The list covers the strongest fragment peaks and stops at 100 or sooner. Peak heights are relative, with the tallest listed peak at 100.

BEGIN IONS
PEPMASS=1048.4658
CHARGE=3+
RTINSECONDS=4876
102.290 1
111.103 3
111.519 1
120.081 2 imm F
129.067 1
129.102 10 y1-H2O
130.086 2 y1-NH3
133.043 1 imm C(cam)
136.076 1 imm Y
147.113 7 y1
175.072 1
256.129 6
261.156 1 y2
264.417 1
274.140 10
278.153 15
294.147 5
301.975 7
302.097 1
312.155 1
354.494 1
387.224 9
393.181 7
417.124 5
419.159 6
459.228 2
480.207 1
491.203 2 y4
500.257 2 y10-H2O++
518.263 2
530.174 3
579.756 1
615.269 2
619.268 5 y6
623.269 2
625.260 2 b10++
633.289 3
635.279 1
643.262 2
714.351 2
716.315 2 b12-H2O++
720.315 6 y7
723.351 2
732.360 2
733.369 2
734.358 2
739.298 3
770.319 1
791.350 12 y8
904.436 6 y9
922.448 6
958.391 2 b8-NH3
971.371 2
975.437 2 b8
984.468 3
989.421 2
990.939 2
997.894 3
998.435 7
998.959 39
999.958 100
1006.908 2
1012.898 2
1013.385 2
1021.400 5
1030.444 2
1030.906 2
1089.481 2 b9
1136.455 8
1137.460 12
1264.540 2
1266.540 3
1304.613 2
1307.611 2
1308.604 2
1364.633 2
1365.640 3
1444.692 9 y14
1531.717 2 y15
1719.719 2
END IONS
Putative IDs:
- QQGHYFDVNC(+57.02)VTYSPDSQLLATGADDNK, 90%
Mods: carbamidomethylation on C10 | Molecular formula: C134H199N37O49S | Mass error: -5.8 ppm | Matched intensity: 19% | Cleavages seen: 12 of 27 | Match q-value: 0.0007 | Residues the ladder does not order: Q1-V8, V11-Y13, P15-L19, G23-A24

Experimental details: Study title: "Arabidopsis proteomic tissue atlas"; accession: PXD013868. Organism of origin: Arabidopsis thaliana. The sample: strain: Columbia-0; genotype: wild type. The peptides come from proteins digested with trypsin. Acquisition details: instrument Q Exactive HF, fragmentation HCD.